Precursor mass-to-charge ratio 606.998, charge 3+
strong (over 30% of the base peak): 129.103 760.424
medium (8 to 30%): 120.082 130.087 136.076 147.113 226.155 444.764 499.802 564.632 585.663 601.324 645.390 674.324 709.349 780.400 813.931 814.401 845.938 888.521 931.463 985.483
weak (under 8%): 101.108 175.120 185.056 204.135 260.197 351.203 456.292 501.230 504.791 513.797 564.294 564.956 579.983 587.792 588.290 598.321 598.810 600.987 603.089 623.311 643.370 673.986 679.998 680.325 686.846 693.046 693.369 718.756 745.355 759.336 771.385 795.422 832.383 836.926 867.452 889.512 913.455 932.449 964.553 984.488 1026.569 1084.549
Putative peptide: KPM[Oxidation]DVASSVKDATAAALK (confidence 99%)
Mods: oxidation on M3
Calculated mass: 1817.9557 Da
Intensity explained: 63%
Backbone bonds with an ion: 11 of 17
Precursor neutral mass: 1817.972 Da
Labelled peaks: 101.108 a1; 129.103 y1-H2O; 130.087 y1-NH3; 147.113 y1; 226.155 b2; 260.197 y2; 444.764 y9(2+); 564.294 y17(3+); 564.632 y17(3+)+i; 585.663 precursor-CH4SO(3+); 587.792 b11(2+); 588.290 b11(2+)+i; 600.987 precursor-H2O(3+); 601.324 precursor-NH3(3+); 623.311 b12(2+); 645.390 y7; 709.349 b14(2+); 745.355 b7; 760.424 y8; 771.385 b16-H2O(2+); 780.400 b16(2+); 832.383 b8; 836.926 b17(2+); 845.938 y17(2+); 867.452 b9-CH4SO; 888.521 y9; 913.455 b9-H2O; 931.463 b9

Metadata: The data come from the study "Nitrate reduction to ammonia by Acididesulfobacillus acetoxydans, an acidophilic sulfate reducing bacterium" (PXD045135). organism=Acididesulfobacillus acetoxydans. Sample conditions: strain: DSM 29876; material: cells; medium: anoxic basal medium with glycerol and yeast extract; time: mid-exponential phase; treatment: sulfate as electron acceptor (20 mM sulfate). Digestion was done with trypsin. Setup: Orbitrap Exploris 480, HCD.